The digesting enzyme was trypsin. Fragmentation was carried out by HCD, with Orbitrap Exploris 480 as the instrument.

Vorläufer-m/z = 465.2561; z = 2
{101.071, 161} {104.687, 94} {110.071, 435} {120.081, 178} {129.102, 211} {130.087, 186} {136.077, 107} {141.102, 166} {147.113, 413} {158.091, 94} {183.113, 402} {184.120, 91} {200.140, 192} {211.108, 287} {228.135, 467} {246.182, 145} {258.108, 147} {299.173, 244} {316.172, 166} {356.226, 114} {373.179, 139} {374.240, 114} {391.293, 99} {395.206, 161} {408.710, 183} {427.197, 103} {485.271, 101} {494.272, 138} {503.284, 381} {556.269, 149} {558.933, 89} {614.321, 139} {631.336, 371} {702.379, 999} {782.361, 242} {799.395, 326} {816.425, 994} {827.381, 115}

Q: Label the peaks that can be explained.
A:
- 147.113: y1 +K
- 246.182: y2 +V
- 374.240: y3 +Q
- 503.284: y4 +E
- 631.336: y5 +Q
- 316.172: y5²⁺
- 702.379: y6 +A
- 816.425: y7 +N
- 408.710: y7²⁺
- 228.135: b2 +LN
- 299.173: b3 +A
- 556.269: b5 +QE
- 129.102: y1-H2O
- 130.087: y1-NH3
- 485.271: y4-H2O
- 614.321: y5-NH3
- 799.395: y7-NH3
- 211.108: b2-NH3
- 200.140: a2
- 258.108: int QE
- 101.071: immonium Q

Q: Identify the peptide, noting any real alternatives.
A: {"LNAQEQVK": 0.99}